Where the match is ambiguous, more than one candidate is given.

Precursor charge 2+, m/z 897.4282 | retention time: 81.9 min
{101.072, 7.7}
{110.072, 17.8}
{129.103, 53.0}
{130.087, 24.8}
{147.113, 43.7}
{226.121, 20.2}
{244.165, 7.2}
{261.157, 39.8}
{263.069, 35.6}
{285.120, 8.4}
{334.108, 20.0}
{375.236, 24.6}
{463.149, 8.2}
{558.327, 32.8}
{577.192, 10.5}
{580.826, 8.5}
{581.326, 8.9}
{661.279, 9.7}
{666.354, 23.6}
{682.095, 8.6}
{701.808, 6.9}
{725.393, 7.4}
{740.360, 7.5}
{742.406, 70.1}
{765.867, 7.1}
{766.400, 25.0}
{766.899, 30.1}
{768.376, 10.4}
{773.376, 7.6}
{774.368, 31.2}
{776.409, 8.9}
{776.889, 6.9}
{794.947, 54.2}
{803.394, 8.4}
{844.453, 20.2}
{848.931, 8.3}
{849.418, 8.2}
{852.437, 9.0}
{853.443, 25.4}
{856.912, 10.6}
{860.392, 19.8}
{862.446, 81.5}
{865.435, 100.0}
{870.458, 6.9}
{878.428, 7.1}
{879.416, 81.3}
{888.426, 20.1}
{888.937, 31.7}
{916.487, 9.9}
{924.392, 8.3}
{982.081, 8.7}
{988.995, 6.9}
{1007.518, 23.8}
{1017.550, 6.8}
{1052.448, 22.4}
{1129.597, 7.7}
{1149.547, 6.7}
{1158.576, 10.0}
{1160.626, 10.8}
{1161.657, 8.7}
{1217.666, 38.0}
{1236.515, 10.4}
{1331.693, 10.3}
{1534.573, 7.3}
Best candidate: M[+15.9949]DAENPLHQPSPSLNK - 99%
Modified residues: oxidation on M1
Error: +0.3 ppm
Order taken from the database: M1-D2, P6-L7, P10-S11, P12-L14
Interpreted peaks: y7 742.41, y1-H2O 129.10, y1 147.11, y2 261.16, y11 1217.67, b2 263.07, y5 558.33, y14²⁺ 13C 766.90, y8-NH3 853.44, y14²⁺ 766.40, y1-NH3 130.09, y9 1007.52, y12²⁺ 666.35, b9 1052.45, int. QP 226.12, p-H2O²⁺ 888.43, b3 334.11, b8-CH4SO 860.39, Imm-H 110.07, b5 577.19, b11 1236.52, y12 1331.69, b8 924.39, b4 463.15, Imm-Q 101.07, y7-NH3 725.39, b13-H2O²⁺ 701.81, y8 870.46

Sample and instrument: The sample analysed here came from Homo sapiens. Precursors were fragmented using HCD.